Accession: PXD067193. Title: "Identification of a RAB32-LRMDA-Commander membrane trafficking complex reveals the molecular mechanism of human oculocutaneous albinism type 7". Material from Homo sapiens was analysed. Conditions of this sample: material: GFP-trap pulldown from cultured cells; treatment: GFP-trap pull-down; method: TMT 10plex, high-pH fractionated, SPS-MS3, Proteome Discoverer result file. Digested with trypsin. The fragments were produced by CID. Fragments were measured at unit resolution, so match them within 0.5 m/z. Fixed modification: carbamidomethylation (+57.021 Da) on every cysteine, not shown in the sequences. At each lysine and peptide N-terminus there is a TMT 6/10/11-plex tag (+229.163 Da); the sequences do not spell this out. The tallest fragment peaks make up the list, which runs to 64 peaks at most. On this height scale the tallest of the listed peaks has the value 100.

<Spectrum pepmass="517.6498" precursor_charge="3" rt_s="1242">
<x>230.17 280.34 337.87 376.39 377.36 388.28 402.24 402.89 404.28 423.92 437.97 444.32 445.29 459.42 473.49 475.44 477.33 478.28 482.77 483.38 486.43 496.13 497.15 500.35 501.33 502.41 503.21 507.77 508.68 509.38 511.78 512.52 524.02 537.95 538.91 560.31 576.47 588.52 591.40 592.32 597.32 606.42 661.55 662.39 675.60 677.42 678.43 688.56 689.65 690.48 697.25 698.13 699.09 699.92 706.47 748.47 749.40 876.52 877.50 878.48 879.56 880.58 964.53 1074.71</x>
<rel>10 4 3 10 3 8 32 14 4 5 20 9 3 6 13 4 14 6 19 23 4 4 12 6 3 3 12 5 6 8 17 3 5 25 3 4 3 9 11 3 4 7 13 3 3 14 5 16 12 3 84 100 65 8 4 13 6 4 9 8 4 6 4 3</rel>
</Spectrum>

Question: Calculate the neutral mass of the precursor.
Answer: 1549.928 Da, found by subtracting 1.00728 from the m/z and multiplying the difference by 3.

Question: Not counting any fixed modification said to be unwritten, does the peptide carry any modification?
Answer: The answer is no.

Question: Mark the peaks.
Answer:
| m/z | ion |
|---|---|
| 337.87 | b2^2 |
| 376.39 | y1 |
| 377.36 | y1+i |
| 402.24 | b3^2 |
| 437.97 | b4^2 |
| 473.49 | b5^2 |
| 482.77 | y7^2 |
| 511.78 | p-H2O^3 |
| 524.02 | b6^2 |
| 588.52 | b7^2 |
| 606.42 | y3 |
| 677.42 | y4 |
| 678.43 | y4+i |
| 748.47 | y5 |
| 749.40 | y5+i |
| 877.50 | y6 |
| 964.53 | y7 |

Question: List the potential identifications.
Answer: KSEAATEK (confidence 85%); KSEAAETK (confidence 15%)
The peaks leave doubt about the order of one residue pair.

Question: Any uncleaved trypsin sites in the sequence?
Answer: 1 skipped, after K1.

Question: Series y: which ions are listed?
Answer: y1, y3, y4, y5, y6 and y7.